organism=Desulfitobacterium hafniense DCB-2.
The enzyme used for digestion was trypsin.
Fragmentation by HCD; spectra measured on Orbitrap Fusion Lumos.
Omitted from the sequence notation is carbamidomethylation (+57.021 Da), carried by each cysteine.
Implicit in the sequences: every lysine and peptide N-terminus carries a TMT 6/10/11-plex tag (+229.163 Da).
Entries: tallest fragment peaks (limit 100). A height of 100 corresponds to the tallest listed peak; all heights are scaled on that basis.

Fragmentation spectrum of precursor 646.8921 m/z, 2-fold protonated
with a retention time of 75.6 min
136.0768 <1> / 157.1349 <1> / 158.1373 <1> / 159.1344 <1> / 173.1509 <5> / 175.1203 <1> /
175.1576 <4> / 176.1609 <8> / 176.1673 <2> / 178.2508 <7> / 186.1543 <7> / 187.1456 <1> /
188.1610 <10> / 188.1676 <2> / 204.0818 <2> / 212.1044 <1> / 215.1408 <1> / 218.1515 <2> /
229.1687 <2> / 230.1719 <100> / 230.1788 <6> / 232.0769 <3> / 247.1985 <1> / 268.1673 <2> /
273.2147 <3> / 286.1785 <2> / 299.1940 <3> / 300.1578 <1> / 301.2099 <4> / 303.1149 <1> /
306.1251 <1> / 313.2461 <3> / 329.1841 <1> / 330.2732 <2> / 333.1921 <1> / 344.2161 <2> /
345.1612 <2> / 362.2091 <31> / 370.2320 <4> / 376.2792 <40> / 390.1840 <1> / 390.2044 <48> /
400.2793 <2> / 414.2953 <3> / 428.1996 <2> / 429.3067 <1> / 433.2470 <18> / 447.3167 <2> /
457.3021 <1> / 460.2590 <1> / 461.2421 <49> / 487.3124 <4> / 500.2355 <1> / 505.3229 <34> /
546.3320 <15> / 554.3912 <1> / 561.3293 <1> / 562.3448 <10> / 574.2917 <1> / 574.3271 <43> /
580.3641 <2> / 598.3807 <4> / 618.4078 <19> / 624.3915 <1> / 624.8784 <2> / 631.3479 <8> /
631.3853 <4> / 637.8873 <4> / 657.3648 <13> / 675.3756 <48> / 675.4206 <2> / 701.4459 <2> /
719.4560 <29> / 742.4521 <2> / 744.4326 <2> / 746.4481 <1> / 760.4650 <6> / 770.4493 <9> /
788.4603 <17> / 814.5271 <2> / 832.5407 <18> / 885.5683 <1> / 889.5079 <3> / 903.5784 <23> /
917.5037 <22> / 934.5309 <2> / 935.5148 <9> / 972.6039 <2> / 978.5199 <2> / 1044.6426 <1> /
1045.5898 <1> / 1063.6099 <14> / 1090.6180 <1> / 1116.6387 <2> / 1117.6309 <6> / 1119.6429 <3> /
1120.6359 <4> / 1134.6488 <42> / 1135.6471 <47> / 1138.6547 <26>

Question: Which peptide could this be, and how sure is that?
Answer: CALTIEK
Estimated confidence: fairly confident
Lower-ranked matches: CAITLEK - doubtful

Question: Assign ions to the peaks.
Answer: 376.28: y1 +K, 505.32: y2 +E, 618.41: y3 +I, 719.46: y4 +T, 832.54: y5 +L, 903.58: y6 +A, 390.20: b1 +C, 461.24: b2 +A, 574.33: b3 +L, 675.38: b4 +T, 788.46: b5 +I, 917.50: b6 +E, 487.31: y2-H2O, 701.45: y4-H2O, 814.53: y5-H2O, 885.57: y6-H2O, 657.36: b4-H2O, 770.45: b5-H2O, 362.21: a1, 433.25: a2, 546.33: a3, 760.47: a5, 889.51: a6, 637.89: parent-H2O++, 187.15: int(LT-CO), 215.14: int(LT), 268.17: int(ALT-H2O), 286.18: int(ALT), 230.17: cleaved tag

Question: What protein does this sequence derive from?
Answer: Copper-exporting P-type ATPase (Dhaf_3727, B8FRI3), residues 195 to 201; it is shared, with other genes numbering 1.

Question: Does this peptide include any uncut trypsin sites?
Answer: None.

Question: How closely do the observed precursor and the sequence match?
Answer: Computed m/z 646.8861, giving +9.3 ppm error.